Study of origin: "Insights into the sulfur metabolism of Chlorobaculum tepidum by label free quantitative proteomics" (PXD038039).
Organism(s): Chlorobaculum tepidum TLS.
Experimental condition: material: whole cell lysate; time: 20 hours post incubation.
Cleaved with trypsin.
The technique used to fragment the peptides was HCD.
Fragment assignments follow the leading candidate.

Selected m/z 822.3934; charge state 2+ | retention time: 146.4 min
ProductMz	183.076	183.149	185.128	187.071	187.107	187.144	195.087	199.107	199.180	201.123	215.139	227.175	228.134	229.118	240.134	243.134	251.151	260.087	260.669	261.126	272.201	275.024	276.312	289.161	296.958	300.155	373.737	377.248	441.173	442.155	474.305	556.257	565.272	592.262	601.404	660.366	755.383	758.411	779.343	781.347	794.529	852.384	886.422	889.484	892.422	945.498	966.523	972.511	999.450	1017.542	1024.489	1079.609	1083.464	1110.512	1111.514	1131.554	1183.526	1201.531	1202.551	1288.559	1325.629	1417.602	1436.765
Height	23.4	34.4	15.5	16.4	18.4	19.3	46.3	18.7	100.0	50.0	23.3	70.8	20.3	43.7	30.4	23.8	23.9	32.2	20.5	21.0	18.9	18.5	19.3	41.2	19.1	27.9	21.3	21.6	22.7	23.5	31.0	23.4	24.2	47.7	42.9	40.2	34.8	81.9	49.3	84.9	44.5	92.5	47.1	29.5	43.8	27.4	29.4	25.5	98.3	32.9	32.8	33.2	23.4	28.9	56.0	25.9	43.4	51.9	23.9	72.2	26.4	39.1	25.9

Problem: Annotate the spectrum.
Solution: 199.180 is a(2) | 227.175 is b(2) | 289.161 is y(3) | 565.272 is y(5) | 592.262 is y(10)-H2O(2+) | 781.347 is y(7) | 852.384 is y(8) | 999.450 is y(9) | 1183.526 is y(10)-H2O | 1201.531 is y(10) | 1288.559 is y(11) | 1417.602 is y(12)

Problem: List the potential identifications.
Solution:
1. ILESW[+15.9949]FASEFEGGR, probability 0.90